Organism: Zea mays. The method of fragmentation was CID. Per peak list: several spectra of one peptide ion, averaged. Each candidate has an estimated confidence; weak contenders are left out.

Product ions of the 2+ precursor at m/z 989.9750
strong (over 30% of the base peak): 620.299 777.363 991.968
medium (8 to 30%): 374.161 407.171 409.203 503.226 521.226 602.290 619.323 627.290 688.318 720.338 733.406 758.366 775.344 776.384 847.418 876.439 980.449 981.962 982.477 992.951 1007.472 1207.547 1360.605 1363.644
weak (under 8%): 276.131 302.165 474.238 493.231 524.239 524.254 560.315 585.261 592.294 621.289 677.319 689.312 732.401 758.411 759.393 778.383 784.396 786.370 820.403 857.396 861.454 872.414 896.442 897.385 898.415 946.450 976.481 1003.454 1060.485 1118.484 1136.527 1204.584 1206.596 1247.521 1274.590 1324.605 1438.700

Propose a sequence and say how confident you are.
1) QFMLVLEDDISPSEAER (99%)

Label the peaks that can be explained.
276.131: b2
407.171: b3
493.231: y9-H2O²⁺
503.226: b4-NH3
602.290: b5-NH3
619.323: b5
688.318: y6
689.312: y6 M+1
732.401: b6
775.344: y7
778.383: y14-NH3²⁺
861.454: b7
976.481: b8
1003.454: y9
1118.484: y10
1204.584: b10
1247.521: y11
1274.590: b11-NH3
1360.605: y12

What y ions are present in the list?
y6, y7, y9, y10, y11 and y12.

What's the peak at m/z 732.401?
The peak at m/z 732.401 belongs to b6, i.e. the first 6 residues (QFMLVL), charge 1+.

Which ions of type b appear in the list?
b2, b3, b5, b6, b7, b8 and b10.